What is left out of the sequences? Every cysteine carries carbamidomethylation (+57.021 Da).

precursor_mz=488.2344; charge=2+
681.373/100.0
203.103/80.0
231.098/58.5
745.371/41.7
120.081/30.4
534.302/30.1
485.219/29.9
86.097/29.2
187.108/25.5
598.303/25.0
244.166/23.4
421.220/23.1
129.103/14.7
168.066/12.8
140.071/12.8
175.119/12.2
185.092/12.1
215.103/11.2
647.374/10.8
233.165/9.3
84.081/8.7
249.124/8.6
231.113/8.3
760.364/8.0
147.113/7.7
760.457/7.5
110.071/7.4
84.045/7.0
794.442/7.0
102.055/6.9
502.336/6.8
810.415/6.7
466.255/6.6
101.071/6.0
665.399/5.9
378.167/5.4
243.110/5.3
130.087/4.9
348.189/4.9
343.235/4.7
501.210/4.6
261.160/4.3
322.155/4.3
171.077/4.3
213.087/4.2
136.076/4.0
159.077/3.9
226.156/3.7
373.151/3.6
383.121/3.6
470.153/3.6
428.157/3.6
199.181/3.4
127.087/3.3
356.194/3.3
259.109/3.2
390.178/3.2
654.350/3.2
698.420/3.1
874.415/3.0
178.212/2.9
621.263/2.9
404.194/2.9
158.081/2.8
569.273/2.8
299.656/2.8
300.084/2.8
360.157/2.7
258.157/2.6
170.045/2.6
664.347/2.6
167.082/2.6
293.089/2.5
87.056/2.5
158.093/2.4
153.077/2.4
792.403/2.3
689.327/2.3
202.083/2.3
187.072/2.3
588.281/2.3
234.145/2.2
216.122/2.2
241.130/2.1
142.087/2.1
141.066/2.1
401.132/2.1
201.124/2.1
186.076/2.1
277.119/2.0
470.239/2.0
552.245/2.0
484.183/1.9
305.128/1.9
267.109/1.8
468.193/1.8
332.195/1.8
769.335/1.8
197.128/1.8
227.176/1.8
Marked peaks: 681.373 (y5-CH4SO), 203.103 (a2), 231.098 (b2), 745.371 (y5), 120.081 (F immonium), 534.302 (y4-CH4SO), 485.219 (y3), 86.097 (L/I immonium), 598.303 (y4), 421.220 (y3-CH4SO), 175.119 (y1), 84.045 (E-H2O immonium), 102.055 (E immonium), 810.415 (y6-CH4SO), 378.167 (b3), 322.155 (y2), 213.087 (b2-H2O), 136.076 (Y immonium), 874.415 (y6), 299.656 (y4++), 360.157 (b3-H2O), 258.157 (y2-CH4SO), 158.093 (y1-NH3), 305.128 (y2-NH3), 468.193 (y3-NH3)
Rank 1: TEFLYM(ox)R - near certain
Monoisotopic mass: 974.4532 Da | Explained intensity: 58% | Backbone bonds with an ion: 6 of 6 | Neutral mass: 974.454 Da | Residues whose order the peaks leave open: none

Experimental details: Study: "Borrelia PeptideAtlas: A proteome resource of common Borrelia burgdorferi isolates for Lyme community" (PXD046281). The material is from Borreliella burgdorferi. Experimental condition: run type: fraction series; strain: B31-5A4; extract: total proteome, high pH reversed-phase fractionation; fraction: fraction 13.